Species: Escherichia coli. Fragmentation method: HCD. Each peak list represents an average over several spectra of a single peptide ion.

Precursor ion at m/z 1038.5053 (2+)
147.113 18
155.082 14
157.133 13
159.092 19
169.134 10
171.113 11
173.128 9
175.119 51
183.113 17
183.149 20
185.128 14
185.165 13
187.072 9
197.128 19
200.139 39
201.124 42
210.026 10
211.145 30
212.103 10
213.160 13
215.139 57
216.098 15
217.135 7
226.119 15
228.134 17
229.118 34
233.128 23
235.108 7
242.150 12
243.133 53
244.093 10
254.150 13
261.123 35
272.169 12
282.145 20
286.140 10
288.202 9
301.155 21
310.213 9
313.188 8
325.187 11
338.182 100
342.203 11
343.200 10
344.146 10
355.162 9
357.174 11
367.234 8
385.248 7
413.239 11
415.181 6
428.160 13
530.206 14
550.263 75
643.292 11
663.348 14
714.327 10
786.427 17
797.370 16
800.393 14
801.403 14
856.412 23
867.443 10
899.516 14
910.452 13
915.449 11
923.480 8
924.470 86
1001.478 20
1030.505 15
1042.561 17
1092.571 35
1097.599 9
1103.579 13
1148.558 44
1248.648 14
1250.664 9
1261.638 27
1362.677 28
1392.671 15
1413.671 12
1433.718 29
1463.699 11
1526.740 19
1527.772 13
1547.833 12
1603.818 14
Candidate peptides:
  N[Deamidated]DIEGLATLFSNHIPDYR, 0.99
Modified residues: deamidation on N1
Theoretical neutral mass: 2074.9960 Da
Bonds covered: 14 of 17
Protein match: Probable hydrolase YcaC (ycaC, P21367)
Species: Escherichia coli
Residues the ladder does not order: N1-D2, S11-N12, P15-D16
Peak labels: 338.182 [y2]; 550.263 [y4]; 175.119 [y1]; 1148.558 [y9]; 1433.718 [y12]; 1362.677 [y11]; 1261.638 [y10]; 1001.478 [y8]; 1526.740 [b14]; 797.370 [b8-H2O]; 1603.818 [y14]; 663.348 [y5]; 530.206 [b5]; 800.393 [y6]; 910.452 [b9-H2O]; 1413.671 [b13]; 242.150 [int GLA]; 413.239 [int IEGL]; 643.292 [b6]; 344.146 [b3]; 714.327 [b7]; 343.200 [int GLAT]; 923.480 [y16++]; 415.181 [int DIEG]